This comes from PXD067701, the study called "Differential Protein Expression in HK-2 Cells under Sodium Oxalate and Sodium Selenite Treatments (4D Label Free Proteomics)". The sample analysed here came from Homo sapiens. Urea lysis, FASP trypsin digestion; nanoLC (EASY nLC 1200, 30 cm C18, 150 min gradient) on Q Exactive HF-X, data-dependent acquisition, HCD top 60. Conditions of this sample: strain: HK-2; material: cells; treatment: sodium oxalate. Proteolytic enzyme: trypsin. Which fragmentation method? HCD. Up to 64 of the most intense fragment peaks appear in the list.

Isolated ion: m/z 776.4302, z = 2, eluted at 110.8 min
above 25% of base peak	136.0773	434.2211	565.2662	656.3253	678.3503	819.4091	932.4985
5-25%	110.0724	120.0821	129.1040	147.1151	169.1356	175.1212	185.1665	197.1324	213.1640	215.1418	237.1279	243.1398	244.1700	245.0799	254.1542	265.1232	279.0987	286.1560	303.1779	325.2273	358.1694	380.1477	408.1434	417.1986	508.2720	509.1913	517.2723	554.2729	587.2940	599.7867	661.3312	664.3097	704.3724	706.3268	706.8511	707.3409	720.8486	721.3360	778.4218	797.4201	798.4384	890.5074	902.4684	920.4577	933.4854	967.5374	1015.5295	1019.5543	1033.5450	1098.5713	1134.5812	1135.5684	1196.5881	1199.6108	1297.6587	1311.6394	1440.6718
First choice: VGPVTMGLPLPMDPK
Confidence in the match: very likely, 90%
Chemical formula: C70H118N16O19S2
Monoisotopic mass: 1550.8201 Da
Error: +16.6 ppm
Share of listed intensity explained: 9%
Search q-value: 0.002
Species: Homo sapiens
Precursor neutral mass: 1550.846 Da
Cleavage: one end was not made by the enzyme
Order not fixed by the main ion series: V1-P3, G7-L8, P9-L10, P11-D13
Fragment ions:
129.1040: a2
147.1151: y1
244.1700: y2
254.1542: b3
587.2940: y5
797.4201: y7
967.5374: y9
1098.5713: y10
1199.6108: y11